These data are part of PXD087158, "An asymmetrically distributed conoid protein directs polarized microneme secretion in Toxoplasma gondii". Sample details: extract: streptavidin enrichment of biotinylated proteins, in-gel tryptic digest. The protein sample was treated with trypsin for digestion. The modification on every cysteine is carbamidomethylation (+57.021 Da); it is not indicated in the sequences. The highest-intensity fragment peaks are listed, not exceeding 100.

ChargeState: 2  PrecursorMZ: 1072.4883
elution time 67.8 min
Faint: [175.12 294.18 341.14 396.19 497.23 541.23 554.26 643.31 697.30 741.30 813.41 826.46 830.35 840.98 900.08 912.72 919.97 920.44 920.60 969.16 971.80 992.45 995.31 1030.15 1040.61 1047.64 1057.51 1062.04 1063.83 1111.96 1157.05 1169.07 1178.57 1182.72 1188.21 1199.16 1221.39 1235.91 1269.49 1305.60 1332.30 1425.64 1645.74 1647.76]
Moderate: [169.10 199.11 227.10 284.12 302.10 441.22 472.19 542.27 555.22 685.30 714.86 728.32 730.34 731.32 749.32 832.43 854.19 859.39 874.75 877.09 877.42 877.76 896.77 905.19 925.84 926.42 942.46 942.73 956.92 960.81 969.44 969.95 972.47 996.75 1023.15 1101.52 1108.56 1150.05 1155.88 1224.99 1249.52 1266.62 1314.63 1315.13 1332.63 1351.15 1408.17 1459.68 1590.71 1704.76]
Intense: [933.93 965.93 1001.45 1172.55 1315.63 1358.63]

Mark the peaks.
int. AP at 169.10; int. PE-CO at 199.11; int. PE at 227.10; int. PEG at 284.12; y2 at 294.18; int. PEGG at 341.14; y3 at 441.22; int. PEGGM at 472.19; b6 at 497.23; y4 at 542.27; b7 at 554.26; y5 at 643.31; b8 at 685.30; y6 at 730.34; y7 at 859.39; y17-CH4SO++ at 933.93; y17-H2O++ at 956.92; y17++ at 965.93; y8 at 972.47; y18-H2O++ at 992.45; y18++ at 1001.45; y9 at 1101.52; y10-CH4SO at 1108.56; y10 at 1172.55; y11 at 1358.63; y12 at 1459.68; y13 at 1590.71; y15 at 1704.76

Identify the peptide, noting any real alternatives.
AAAPEGGMTWAELESTTM[+15.9949]FK (prob. 0.99)

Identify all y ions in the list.
y2, y3, y4, y5, y6, y7, y8, y9, y10, y11, y12, y13, y15, y17 and y18.